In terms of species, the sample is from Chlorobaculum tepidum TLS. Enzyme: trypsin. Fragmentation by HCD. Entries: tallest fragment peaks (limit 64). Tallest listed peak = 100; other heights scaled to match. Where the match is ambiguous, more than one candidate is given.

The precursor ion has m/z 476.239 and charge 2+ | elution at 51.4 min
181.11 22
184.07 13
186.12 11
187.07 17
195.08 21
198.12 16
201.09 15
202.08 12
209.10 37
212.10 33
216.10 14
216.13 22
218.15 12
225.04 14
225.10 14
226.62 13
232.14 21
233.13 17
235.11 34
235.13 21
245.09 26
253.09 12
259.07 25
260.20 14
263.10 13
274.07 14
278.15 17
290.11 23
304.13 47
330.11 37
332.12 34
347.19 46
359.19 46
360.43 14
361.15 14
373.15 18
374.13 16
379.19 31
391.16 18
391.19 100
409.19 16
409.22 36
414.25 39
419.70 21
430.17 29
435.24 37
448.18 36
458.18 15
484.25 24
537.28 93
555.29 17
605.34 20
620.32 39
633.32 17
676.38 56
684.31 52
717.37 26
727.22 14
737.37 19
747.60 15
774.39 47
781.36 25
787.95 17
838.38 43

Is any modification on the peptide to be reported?
Yes. To report: oxidation on M4.

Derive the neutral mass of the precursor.
The m/z less the proton mass (1.00728), all multiplied by 2, is 950.463 Da.

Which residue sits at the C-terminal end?
R (arginine).

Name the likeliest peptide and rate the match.
LGPM[Oxidation]QAYR (99%)

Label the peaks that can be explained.
y_6++ = 391.19, y_4 = 537.28, y_5 = 684.31, y_7-CH4SO = 774.39, y_6-CH4SO++ = 359.19, y_7 = 838.38, y_5-CH4SO = 620.32, y_3 = 409.22, internal-GPM[Oxidation]Q = 430.17, y_6-CH4SO = 717.37, y_6 = 781.36, y_7++ = 419.70, internal-PM[Oxidation]Q = 373.15